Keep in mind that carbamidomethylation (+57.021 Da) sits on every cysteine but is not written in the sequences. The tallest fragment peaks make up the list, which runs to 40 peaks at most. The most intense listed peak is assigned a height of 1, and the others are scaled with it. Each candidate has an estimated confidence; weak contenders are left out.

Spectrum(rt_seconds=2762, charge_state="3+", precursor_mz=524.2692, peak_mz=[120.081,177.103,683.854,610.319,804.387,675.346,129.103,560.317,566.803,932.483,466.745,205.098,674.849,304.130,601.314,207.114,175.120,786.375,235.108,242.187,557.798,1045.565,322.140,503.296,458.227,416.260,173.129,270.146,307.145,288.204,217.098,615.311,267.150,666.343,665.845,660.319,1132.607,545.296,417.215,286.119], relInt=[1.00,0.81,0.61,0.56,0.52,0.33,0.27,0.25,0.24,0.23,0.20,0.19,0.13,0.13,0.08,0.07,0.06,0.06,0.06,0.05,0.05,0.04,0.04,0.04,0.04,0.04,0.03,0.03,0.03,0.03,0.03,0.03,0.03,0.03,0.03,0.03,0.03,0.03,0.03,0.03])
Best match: GFFSSLKEN(deam)GSQLR (99%)
Monoisotopic mass: 1569.7787 Da
Mass error: +4.5 ppm
Intensity explained: 91%
Protein match: Endoplasmic reticulum aminopeptidase 1 (ERAP1, Q9NZ08)
Location: 893-906
Peak assignments: [(175.120, "y1"), (288.204, "y2"), (416.260, "y3"), (503.296, "y4"), (560.317, "y5"), (675.346, "y6"), (804.387, "y7"), (932.483, "y8"), (466.745, "y8^2"), (1045.565, "y9"), (1132.607, "y10"), (566.803, "y10^2"), (610.319, "y11^2"), (683.854, "y12^2"), (205.098, "b2"), (786.375, "y7-H2O"), (458.227, "y8-NH3^2"), (557.798, "y10-H2O^2"), (601.314, "y11-H2O^2"), (674.849, "y12-H2O^2"), (177.103, "a2"), (207.114, "internal FS-CO"), (217.098, "internal FS-H2O"), (235.108, "internal FS"), (242.187, "internal LK"), (304.130, "internal FSS-H2O"), (322.140, "internal FSS"), (120.081, "Imm-F")]

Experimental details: The origin of the sample is Homo sapiens. Protease used: trypsin. Fragmentation method: HCD.